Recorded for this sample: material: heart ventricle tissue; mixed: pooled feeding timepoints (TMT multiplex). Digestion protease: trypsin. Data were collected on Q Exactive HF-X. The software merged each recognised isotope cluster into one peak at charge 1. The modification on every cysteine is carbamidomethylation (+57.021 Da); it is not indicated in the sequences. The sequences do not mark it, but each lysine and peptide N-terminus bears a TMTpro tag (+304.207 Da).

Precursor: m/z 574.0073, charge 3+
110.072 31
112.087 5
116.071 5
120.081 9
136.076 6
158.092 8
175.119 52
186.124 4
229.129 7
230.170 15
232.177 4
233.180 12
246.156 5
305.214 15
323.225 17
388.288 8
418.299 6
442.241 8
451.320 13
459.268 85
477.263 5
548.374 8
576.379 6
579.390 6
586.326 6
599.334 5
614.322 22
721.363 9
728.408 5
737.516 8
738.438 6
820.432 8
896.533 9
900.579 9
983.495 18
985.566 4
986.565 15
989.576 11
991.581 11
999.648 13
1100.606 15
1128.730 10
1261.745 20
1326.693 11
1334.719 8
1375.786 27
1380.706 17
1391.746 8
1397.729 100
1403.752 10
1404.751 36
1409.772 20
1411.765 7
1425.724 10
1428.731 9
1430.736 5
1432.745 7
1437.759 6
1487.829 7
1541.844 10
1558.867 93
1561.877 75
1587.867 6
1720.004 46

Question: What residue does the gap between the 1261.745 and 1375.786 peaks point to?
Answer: Gap: 114.041 | Match: asparagine (N) | Residue mass: 114.043

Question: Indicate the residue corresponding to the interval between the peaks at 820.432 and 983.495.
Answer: Observed 163.063, residue mass 163.063, matched to tyrosine (Y).

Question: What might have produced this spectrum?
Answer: KYVFDNVAR
Estimated confidence: 99%

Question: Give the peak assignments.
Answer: R-NH3 immonium = 112.087; F immonium = 120.081; Y immonium = 136.076; y1-NH3 = 158.092; y1 = 175.119; y2-NH3 = 229.129; y2 = 246.156; intact tag = 305.214; y4-NH3 = 442.241; y4 = 459.268; y6 = 721.363; b1 = 737.516; y7 = 820.432; b2 = 900.579; y8 = 983.495; b3 = 999.648; b5 = 1261.745; b6 = 1375.786; parent = 1720.004

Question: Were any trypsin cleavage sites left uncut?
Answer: Yes, 1; the enzyme did not cut after K1.